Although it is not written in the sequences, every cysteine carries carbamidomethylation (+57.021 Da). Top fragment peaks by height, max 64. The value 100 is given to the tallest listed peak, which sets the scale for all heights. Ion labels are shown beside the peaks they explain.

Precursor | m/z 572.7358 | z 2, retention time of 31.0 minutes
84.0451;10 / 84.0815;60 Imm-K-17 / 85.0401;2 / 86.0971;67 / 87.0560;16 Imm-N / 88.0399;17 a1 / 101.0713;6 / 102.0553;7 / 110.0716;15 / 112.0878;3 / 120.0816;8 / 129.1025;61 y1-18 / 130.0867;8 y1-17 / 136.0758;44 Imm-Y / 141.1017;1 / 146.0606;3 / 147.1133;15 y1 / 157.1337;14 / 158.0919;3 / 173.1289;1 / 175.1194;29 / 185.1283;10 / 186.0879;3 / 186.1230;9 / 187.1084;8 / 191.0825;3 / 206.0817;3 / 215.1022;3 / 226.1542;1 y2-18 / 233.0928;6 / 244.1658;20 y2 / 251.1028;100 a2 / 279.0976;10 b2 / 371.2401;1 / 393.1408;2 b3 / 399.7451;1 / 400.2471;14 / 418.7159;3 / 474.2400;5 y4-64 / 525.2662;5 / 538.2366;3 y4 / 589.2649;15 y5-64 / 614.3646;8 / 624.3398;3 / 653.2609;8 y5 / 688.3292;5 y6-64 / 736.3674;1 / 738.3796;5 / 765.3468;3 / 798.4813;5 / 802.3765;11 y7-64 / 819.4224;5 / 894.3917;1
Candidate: DYNVDM(ox)M(ox)PK 99%
Modifications: oxidation on M6 and oxidation on M7
Formula: C47H73N11O18S2
Mass error: -0.5 ppm
Intensity explained: 60%
Cleavages seen: 6 of 8
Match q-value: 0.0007
Order taken from the database: D1-Y2

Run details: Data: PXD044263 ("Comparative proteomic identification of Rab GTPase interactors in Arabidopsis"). Origin (species): Arabidopsis thaliana. Conditions of this sample: strain: Col-0; material: roots; treatment: naphthyl acetic acid; dose: 5 µM; time: 3 days after treatment (17 days growth); medium: 0.3x Murashige and Skoog, 1% sucrose, liquid; extract: anti-GFP co-immunoprecipitation of crosslinked microsomes. The proteins were cleaved with trypsin. Recorded on Q Exactive.